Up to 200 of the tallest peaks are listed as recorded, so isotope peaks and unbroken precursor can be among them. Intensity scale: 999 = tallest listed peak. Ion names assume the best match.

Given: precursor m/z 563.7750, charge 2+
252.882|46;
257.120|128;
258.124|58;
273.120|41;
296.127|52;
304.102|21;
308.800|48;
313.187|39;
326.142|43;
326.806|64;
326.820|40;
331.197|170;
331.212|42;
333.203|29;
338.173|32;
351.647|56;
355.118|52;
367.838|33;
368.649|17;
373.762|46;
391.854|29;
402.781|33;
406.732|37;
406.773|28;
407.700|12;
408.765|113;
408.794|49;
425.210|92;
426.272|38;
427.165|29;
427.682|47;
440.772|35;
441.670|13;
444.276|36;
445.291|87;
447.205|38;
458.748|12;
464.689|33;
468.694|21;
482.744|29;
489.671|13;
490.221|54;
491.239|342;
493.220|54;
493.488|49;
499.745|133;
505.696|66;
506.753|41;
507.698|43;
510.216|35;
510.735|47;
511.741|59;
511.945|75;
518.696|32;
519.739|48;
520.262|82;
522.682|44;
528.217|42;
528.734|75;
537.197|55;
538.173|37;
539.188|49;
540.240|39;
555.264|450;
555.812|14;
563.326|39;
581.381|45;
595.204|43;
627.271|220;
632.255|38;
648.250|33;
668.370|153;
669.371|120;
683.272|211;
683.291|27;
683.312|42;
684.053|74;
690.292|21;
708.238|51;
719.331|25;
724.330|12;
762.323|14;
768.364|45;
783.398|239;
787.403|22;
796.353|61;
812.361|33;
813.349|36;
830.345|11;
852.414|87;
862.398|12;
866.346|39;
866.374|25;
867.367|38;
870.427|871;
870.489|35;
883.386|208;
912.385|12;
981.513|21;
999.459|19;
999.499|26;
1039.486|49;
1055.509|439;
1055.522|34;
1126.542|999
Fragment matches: b(3) (257.120), int(GQS) (273.120), y(3)-H2O (313.187), b(4)-H2O (326.142), y(3) (331.197), int(SHLS) (425.210), y(4)-H2O (426.272), y(4) (444.276), y(9)-NH3(2+) (491.239), y(9)(2+) (499.745), y(10)-NH3(2+) (519.739), prec-NH3(2+) (555.264), y(6) (668.370), y(6) iso1 (669.371), b(7) (683.272), a(8) (768.364), y(7) (783.398), b(8) (796.353), y(8)-H2O (852.414), y(8) (870.427), b(9) (883.386), y(10) (1055.509), prec (1126.542)
Leading candidate: AGQSDSHLSPK, probability 0.99
PTMs: none
Chemical formula: C46H75N15O18
Error: -5.3 ppm
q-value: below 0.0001
Protein match: TonB-dependent outer membrane channel HutA (hutA, A0A0H3CA06)
Residues: 462-472
Peptide ends: one end was not made by the enzyme
Order not shown by the fragments: S6-H7, P10-K11

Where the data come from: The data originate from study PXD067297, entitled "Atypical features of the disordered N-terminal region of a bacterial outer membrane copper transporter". Taxonomy: Caulobacter vibrioides NA1000. Digestion was done with trypsin. The spectra were recorded on timsTOF Pro.